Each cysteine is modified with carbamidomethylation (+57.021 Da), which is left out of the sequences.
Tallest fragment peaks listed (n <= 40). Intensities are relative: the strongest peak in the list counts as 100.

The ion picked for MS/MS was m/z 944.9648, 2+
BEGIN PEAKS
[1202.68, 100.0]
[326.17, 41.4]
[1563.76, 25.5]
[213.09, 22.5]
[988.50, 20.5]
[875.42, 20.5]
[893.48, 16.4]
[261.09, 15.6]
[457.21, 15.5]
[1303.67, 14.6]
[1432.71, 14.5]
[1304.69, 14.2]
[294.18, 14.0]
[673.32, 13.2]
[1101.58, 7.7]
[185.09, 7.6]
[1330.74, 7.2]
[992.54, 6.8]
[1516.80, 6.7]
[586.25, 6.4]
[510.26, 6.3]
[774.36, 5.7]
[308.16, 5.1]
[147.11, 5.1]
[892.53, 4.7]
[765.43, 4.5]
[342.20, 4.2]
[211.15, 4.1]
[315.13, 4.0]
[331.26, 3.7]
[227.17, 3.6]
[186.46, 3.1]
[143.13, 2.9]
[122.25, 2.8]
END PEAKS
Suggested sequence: DPLMETTLLTTYTDFK 99%
Modifications: none; Formula: C85H133N17O29S; Theoretical neutral mass: 1887.9176 Da; Precursor mass error: -1.3 ppm; Explained intensity: 60%; Cleavages seen: 12 of 15; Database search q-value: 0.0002; Order not fixed by the main ion series: D1-P2, T13-D14
Interpreted peaks: y1+ 147.11; y2+ 294.18; y4+ 510.26; y5+ 673.32; y6+ 774.36; y7+ 875.42; y8+ 988.50; y9+ 1101.58; y11+ 1303.67; y12+ 1432.71; y13+ 1563.76; b2+ 213.09; b3+ 326.17; b4+ 457.21; b5+ 586.25; b3-H2O+ 308.16; a2+ 185.09; internal-PL 211.15; internal-LL 227.17; internal-ME 261.09

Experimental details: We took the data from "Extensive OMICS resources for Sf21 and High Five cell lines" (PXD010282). Organisms in this study: Spodoptera frugiperda and Trichoplusia ni. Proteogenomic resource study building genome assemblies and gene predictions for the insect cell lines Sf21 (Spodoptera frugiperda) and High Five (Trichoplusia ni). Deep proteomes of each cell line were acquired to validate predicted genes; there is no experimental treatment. Experimental condition: strain: High Five; material: cells; extract: tryptic peptides, high pH reversed-phase prefractionated; method: MaxQuant Andromeda peak list, HCD FTMS. Digestion protease: trypsin. These are deconvoluted peaks, so an ion of higher charge, the precursor included, can appear at its 1+ m/z.